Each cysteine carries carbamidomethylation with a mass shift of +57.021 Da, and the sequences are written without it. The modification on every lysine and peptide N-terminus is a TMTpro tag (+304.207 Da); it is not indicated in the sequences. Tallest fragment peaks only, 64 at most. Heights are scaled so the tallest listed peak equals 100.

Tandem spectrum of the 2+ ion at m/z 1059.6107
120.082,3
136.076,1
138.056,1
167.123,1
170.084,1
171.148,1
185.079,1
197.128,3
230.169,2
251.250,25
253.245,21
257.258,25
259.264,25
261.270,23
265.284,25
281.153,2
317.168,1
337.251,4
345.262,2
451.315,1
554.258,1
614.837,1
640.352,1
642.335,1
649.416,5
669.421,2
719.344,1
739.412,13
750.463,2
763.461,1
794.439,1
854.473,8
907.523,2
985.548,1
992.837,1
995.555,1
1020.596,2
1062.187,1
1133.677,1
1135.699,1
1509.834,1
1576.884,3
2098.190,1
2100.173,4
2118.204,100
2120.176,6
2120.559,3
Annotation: y1 +K at 451.32 | y3 +AF at 669.42 | y6 +AMN at 985.55 | b3 +MFG at 640.35 | b4 +V at 739.41 | b8 at 1133.68 | prec at 2118.20 | immonium F at 120.08
Proposed peptide: MFGVPVVVAMNAFK [0.90]
Modified residues: only the fixed ones; Formula: C87[13C]14H162N18[15N]4O22S2; Backbone bonds with an ion: 5 of 13; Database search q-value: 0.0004; Neutral mass: 2117.207 Da; Order not fixed by the main ion series: M1-G3, P5-V8, A9-N11, A12-F13

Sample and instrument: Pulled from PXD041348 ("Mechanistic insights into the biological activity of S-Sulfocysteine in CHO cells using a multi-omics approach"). Sample: Cricetulus griseus. Sample details: run type: fraction series; strain: CHO-K1 GS; material: cells; extract: tryptic peptides, high pH reversed-phase fraction; fraction: fraction 4. Protease: trypsin. MS/MS acquired on timsTOF Pro.